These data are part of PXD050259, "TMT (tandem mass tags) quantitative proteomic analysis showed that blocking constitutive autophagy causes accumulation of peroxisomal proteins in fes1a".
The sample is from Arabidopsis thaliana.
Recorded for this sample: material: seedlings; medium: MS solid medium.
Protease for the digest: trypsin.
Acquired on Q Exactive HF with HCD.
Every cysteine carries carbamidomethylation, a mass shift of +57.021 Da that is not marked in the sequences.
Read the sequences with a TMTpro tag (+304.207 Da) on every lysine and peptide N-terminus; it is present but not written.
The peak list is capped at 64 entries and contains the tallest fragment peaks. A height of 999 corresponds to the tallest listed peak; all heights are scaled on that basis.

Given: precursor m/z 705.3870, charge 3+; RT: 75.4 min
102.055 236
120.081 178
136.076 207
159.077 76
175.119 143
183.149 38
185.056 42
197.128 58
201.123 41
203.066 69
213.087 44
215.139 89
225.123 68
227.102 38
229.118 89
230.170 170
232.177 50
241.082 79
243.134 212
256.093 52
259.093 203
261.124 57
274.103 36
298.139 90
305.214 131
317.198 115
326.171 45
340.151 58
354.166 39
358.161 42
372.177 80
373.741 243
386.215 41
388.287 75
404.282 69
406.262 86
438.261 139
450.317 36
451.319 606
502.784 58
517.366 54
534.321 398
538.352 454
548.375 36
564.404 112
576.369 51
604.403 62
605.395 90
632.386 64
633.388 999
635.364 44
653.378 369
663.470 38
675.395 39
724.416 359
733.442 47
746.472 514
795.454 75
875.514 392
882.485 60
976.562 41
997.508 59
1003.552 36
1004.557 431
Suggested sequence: TQVLEELDSAADSK
Reliability: 99%
Other contenders: n/a
Calculated mass: 2113.1400 Da; Precursor mass error: -0.4 ppm; Share of listed intensity explained: 73%; Backbone bonds with an ion: 13 of 13; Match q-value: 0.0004; Order not fixed by the main ion series: none
Marked peaks:
451.319 y1
538.352 y2
653.378 y3
724.416 y4
795.454 y5
882.485 y6
997.508 y7
406.262 b1
534.321 b2
633.388 b3
746.472 b4
875.514 b5
1004.557 b6
635.364 y3-H2O
605.395 a3
976.562 a6
159.077 int(SA)
185.056 int(DS-H2O)
201.123 int(LD-CO)
203.066 int(DS)
215.139 int(LE-CO)
225.123 int(LE-H2O)
229.118 int(LD)
241.082 int(EE-H2O)
243.134 int(LE)
256.093 int(DSA-H2O)
259.093 int(EE)
274.103 int(DSA)
340.151 int(ELD-H2O)
354.166 int(LEE-H2O)
358.161 int(ELD)
372.177 int(LEE)
102.055 immonium E
305.214 whole tag